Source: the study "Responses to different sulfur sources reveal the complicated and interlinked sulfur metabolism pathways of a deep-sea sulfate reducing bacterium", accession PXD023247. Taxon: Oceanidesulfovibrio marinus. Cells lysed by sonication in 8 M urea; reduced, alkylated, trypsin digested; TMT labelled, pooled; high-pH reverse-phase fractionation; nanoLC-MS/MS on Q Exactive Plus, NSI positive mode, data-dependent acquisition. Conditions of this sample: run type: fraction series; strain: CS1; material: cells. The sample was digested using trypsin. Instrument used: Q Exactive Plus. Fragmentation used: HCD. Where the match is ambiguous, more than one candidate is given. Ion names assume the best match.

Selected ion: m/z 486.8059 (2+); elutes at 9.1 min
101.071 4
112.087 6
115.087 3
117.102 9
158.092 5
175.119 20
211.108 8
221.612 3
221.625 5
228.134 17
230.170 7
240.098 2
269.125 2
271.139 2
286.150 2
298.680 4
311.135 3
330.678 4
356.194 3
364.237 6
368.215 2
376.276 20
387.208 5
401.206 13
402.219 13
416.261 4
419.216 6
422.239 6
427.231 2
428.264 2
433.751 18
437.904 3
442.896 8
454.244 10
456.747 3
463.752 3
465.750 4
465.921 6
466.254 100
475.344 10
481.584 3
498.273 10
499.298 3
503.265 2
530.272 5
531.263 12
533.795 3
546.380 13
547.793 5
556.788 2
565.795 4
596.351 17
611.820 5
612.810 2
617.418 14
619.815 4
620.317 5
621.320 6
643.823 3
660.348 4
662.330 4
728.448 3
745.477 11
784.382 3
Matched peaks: imm Q = 101.07, b2-NH3 = 211.11, b2 = 228.13, tag ion = 230.17, internal-QAA = 271.14, b3 = 356.19, y1 = 376.28, b4 = 427.23, y2 = 475.34, b5 = 498.27, y3 = 546.38, y4 = 617.42, y5-NH3 = 728.45, y5 = 745.48
Call: VQQAAVK(tmt)
Match probability: 0.98
PTMs: a TMT 6/10/11-plex tag on K7 | Elemental formula: C40[13C]4H78N11[15N]O12 | Calculated monoisotopic mass: 971.5967 Da | Error: +0.6 ppm | Taxon: Oceanidesulfovibrio marinus | Measured neutral mass: 971.597 Da | Order taken from the database: V1-Q2